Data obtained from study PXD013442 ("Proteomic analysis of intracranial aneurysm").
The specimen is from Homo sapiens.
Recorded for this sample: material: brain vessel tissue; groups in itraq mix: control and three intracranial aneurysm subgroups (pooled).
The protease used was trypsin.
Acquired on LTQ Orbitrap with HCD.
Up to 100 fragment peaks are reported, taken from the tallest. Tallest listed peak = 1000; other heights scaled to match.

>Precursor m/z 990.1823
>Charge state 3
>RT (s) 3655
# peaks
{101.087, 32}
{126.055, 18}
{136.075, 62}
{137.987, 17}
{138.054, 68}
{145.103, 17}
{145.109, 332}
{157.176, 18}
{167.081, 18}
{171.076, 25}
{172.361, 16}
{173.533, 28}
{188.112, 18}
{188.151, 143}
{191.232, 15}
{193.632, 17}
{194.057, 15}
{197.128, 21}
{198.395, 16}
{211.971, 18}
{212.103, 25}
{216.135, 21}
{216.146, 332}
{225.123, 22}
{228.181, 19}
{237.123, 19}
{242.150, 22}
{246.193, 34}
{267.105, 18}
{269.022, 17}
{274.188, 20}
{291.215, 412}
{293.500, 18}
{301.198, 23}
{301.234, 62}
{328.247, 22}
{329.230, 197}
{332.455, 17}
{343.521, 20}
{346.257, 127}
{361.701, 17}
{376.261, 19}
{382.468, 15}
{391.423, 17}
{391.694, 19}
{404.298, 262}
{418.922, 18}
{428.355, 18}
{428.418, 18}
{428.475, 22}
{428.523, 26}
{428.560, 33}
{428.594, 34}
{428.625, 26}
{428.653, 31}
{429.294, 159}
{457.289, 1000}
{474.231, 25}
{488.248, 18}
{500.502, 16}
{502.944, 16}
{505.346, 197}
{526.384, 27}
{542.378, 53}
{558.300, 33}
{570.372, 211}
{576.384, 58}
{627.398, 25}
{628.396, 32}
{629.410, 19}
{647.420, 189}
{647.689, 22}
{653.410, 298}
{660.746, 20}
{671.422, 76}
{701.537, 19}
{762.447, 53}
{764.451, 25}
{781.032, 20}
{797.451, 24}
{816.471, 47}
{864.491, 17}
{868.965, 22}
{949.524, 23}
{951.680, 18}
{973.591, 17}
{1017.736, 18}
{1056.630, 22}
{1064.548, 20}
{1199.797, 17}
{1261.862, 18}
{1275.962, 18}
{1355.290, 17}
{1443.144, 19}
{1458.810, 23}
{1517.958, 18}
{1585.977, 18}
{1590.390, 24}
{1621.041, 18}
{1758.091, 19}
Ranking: {"[iTRAQ4plex]-AIQLTYNPDESSK[iTRAQ4plex]PNM[Oxidation]IDAATLK[iTRAQ4plex]": "probable"}
Mods: an iTRAQ 4-plex tag on the N-terminus, an iTRAQ 4-plex tag on K13, oxidation on M16 and an iTRAQ 4-plex tag on K23
Calculated mass: 2967.5589 Da
Bond coverage: 11 of 22
Species: Homo sapiens
Order not shown by the fragments: Y6-I17
Assignments: y1 291.22 | y2 404.30 | y3 505.35 | y4 576.38 | y5 647.42 | y6 762.45 | b1 216.15 | b2 329.23 | b3 457.29 | b4 570.37 | b5 671.42 | y1-NH3 274.19 | y5-H2O 629.41 | b5-H2O 653.41 | b6-H2O 816.47 | a1 188.15 | a2 301.23 | a3 429.29 | a4 542.38 | internal-NP 212.10 | internal-IQ 242.15 | imm. Y 136.08 | whole tag 145.11